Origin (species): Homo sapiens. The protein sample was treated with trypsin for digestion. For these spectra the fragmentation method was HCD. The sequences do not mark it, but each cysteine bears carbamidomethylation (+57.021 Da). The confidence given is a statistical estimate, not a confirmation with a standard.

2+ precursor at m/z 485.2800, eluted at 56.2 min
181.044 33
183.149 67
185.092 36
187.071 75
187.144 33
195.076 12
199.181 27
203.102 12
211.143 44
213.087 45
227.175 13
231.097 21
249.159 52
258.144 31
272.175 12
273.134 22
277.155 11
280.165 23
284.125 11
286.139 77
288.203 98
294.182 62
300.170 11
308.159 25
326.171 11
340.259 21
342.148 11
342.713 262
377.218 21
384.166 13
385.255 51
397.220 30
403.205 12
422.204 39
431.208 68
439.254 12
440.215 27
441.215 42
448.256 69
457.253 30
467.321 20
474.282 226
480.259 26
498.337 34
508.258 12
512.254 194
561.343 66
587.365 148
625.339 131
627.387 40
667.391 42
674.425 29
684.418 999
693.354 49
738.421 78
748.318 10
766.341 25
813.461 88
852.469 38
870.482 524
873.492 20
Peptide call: VGEPLWIR
Match probability: 99%
Molecular formula: C46H72N12O11; Calculated mass: 968.5444 Da; Mass error: +1.1 ppm; Explained intensity: 64%; Bonds covered: 6 of 7; Protein's organism: Homo sapiens; Measured neutral mass: 968.545 Da; Order not fixed by the main ion series: I7-R8
What each peak is: 183.149 is int PL-CO | 187.071 is int GE | 211.143 is int PL | 258.144 is a3 | 272.175 is int LW-CO | 284.125 is int GEP | 286.139 is b3 | 288.203 is y2 | 300.170 is int LW | 342.713 is y5++ | 397.220 is int PLW | 457.253 is y3-NH3 | 474.282 is y3 | 587.365 is y4 | 667.391 is y5-NH3 | 684.418 is y5 | 813.461 is y6 | 852.469 is y7-H2O | 870.482 is y7
Another precursor seems to contribute: ETLLAM[+15.9949]FK, charge 2, m/z 484.76; its peaks: 231.097 is b2 | 294.182 is y2 | 441.215 is y3 | 512.254 is y4 | 625.339 is y5 | 738.421 is y6